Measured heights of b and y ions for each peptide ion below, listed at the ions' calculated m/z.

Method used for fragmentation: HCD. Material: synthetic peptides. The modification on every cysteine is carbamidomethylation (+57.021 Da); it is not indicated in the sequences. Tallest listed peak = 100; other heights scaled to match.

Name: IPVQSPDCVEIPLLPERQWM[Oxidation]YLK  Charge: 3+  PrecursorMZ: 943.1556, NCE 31
147.113; 22 (y1)
211.144; 83 (b2)
260.197; 10 (y2)
310.213; 26 (b3)
423.260; 23 (y3)
438.271; 23 (b4)
525.303; 32 (b5)
633.819; 13 (y9^2)
737.383; 17 (b7)
795.429; 58 (y12^2)
851.971; 18 (y13^2)
897.413; 24 (b8)
916.492; 15 (y14^2)
966.027; 14 (y15^2)
996.482; 14 (b9)
1046.042; 16 (y16^2)
1103.555; 22 (y17^2)
1125.525; 50 (b10)
1152.082; 100 (y18^2)
1195.598; 58 (y19^2)
1238.609; 33 (b11)
1259.627; 32 (y20^2)
1266.630; 55 (y9)
1309.161; 16 (y21^2)
1379.714; 10 (y10)
1589.851; 58 (y12)

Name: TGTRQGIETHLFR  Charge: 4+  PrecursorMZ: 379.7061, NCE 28
159.076; 6 (b2)
175.119; 6 (y1)
286.669; 22 (y4^2)
322.187; 14 (y2)
337.193; 21 (y5^2)
357.698; 1 (b7^2)
401.714; 5 (y6^2)
416.225; 1 (b4)
419.567; 3 (y10^3)
422.220; 2 (b8^2)
435.271; 35 (y3)
453.249; 29 (y11^3)
458.256; 2 (y7^2)
472.257; 100 (y12^3)
486.767; 3 (y8^2)
572.330; 18 (y4)
601.305; 2 (b6)
628.847; 1 (y10^2)
673.378; 13 (y5)
714.389; 3 (b7)
802.421; 7 (y6)
843.432; 5 (b8)
944.480; 1 (b9)

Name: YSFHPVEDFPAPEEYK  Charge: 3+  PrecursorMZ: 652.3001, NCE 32
147.113; 5 (y1)
251.103; 4 (b2)
310.176; 19 (y2)
333.161; 20 (y5^2)
366.179; 1 (b6^2)
368.679; 1 (y6^2)
398.171; 1 (b3)
417.206; 32 (y7^2)
430.701; 1 (b7^2)
439.219; 11 (y3)
488.214; 7 (b8^2)
490.740; 2 (y8^2)
535.230; 30 (b4)
548.253; 5 (y9^2)
561.748; 1 (b9^2)
568.261; 7 (y4)
610.275; 2 (b10^2)
632.283; 3 (b5)
665.314; 100 (y5)
710.835; 1 (y12^2)
731.351; 5 (b6)
736.351; 25 (y6)
779.365; 1 (y13^2)
823.362; 1 (b14^2)
833.404; 51 (y7)
860.394; 5 (b7)
896.415; 1 (y15^2)
975.421; 41 (b8)
980.472; 2 (y8)
1095.499; 6 (y9)
1122.489; 21 (b9)
1224.542; 1 (y10)
1290.579; 1 (b11)
1420.663; 1 (y12)

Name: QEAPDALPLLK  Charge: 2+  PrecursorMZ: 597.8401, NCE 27
147.113; 25 (y1)
258.108; 33 (b2)
260.197; 25 (y2)
329.146; 32 (b3)
373.281; 8 (y3)
433.771; 100 (y8^2)
469.289; 14 (y9^2)
470.334; 58 (y4)
583.418; 11 (y5)
654.455; 19 (y6)
725.346; 6 (b7)
769.482; 12 (y7)
866.535; 69 (y8)
935.483; 4 (b9)
937.572; 33 (y9)
1048.567; 3 (b10)
1066.614; 4 (y10)

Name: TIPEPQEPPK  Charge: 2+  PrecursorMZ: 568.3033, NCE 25
147.113; 1 (y1)
215.139; 9 (b2)
244.166; 1 (y2)
341.218; 3 (y3)
348.190; 3 (y6^2)
461.237; 100 (y8^2)
470.261; 1 (y4)
517.779; 1 (y9^2)
695.372; 17 (y6)
795.388; 1 (b7)
824.415; 1 (y7)
921.468; 34 (y8)

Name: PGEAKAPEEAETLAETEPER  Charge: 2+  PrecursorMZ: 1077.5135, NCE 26
355.161; 29 (b4)
401.214; 26 (y3)
483.256; 52 (b5)
554.293; 100 (b6)
631.305; 8 (y5)
831.384; 9 (y7)
900.437; 9 (y16^2)
909.431; 8 (b9)
935.955; 46 (y17^2)
1045.516; 42 (y9)
1245.596; 6 (y11)
1503.681; 6 (y13)
1600.734; 80 (y14)
1671.771; 28 (y15)

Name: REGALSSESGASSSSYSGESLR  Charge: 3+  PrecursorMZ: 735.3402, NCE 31
175.119; 19 (y1)
288.203; 6 (y2)
375.235; 23 (y3)
414.210; 10 (b4)
415.704; 8 (b8^2)
487.731; 19 (b10^2)
504.278; 6 (y4)
523.249; 25 (b11^2)
527.294; 37 (b5)
561.299; 61 (y5)
566.765; 17 (b12^2)
614.326; 27 (b6)
648.331; 100 (y6)
701.358; 20 (b7)
811.394; 71 (y7)
830.400; 59 (b8)
898.427; 85 (y8)
917.432; 99 (b9)
974.454; 70 (b10)
985.458; 67 (y9)
1045.491; 50 (b11)
1072.491; 60 (y10)
1132.523; 19 (b12)
1159.523; 47 (y11)
1219.555; 8 (b13)
1230.560; 7 (y12)
1287.581; 9 (y13)

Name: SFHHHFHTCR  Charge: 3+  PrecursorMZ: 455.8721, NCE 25
175.119; 13 (y1)
235.108; 11 (b2)
287.132; 37 (y4^2)
323.646; 5 (b5^2)
335.150; 4 (y2)
360.666; 21 (y5^2)
372.167; 28 (b3)
397.180; 15 (b6^2)
429.195; 50 (y6^2)
436.197; 35 (y3)
465.710; 3 (b7^2)
497.725; 100 (y7^2)
509.226; 13 (b4)
566.254; 94 (y8^2)
573.256; 38 (y4)
646.284; 21 (b5)
720.325; 24 (y5)
793.353; 9 (b6)
857.384; 16 (y6)

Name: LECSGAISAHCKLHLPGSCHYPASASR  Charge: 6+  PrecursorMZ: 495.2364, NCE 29
167.098; 1 (y3^2)
175.119; 8 (y1)
210.614; 4 (y4^2)
243.134; 25 (b2)
246.132; 1 (y5^2)
262.151; 28 (y2)
294.659; 31 (y6^2)
333.188; 26 (y3)
376.190; 6 (y7^2)
403.165; 8 (b3)
420.220; 45 (y4)
430.528; 9 (y12^3)
468.223; 4 (y13^3)
490.197; 2 (b4)
491.257; 14 (y5)
547.218; 13 (b5)
588.310; 100 (y6)
594.302; 3 (y16^3)
596.762; 3 (y11^2)
611.303; 3 (b17^3)
618.255; 13 (b6)
640.314; 2 (b18^3)
645.288; 46 (y12^2)
647.645; 3 (y17^3)
693.332; 5 (y18^3)
693.657; 4 (b19^3)
701.830; 3 (y13^2)
731.339; 4 (b7)
739.343; 2 (b20^3)
746.021; 5 (y20^3)
751.373; 7 (y7)

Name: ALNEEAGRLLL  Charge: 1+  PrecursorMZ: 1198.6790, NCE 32
185.128; 8 (b2)
299.171; 20 (b3)
428.214; 23 (b4)
514.371; 11 (y4)
557.257; 30 (b5)
571.393; 13 (y5)
628.294; 12 (b6)
642.430; 100 (y6)
685.315; 9 (b7)
771.472; 65 (y7)
841.416; 100 (b8)
900.515; 15 (y8)
954.500; 23 (b9)
1014.558; 14 (y9)
1067.584; 41 (b10)

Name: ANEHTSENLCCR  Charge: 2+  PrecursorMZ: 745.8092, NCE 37
175.119; 13 (y1)
186.087; 20 (b2)
315.130; 5 (b3)
335.150; 9 (y2)
452.189; 14 (b4)
495.180; 14 (y3)
553.237; 8 (b5)
588.748; 14 (y9^2)
608.264; 11 (y4)
710.291; 1 (y11^2)
722.307; 28 (y5)
769.311; 1 (b7)
851.350; 18 (y6)
883.354; 4 (b8)
938.382; 79 (y7)
1039.430; 100 (y8)
1176.488; 19 (y9)
1305.531; 6 (y10)

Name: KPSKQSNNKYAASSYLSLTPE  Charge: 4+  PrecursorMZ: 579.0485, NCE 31
148.060; 15 (y1)
226.155; 5 (b2)
245.113; 100 (y2)
313.187; 1 (b3)
346.161; 4 (y3)
497.923; 1 (b14^3)
506.780; 2 (b9^2)
546.277; 1 (y5)
552.278; 1 (b15^3)
588.312; 2 (b10^2)
589.972; 1 (b16^3)
618.983; 3 (b17^3)
623.831; 2 (b11^2)
659.349; 2 (b12^2)
659.361; 2 (y6)
690.360; 3 (b19^3)
702.865; 2 (b13^2)
746.381; 4 (b14^2)
770.416; 1 (b7)
772.386; 2 (y14^2)
827.913; 7 (b15^2)
829.407; 1 (y15^2)
884.455; 4 (b16^2)
884.458; 4 (b8)
927.971; 7 (b17^2)
984.513; 2 (b18^2)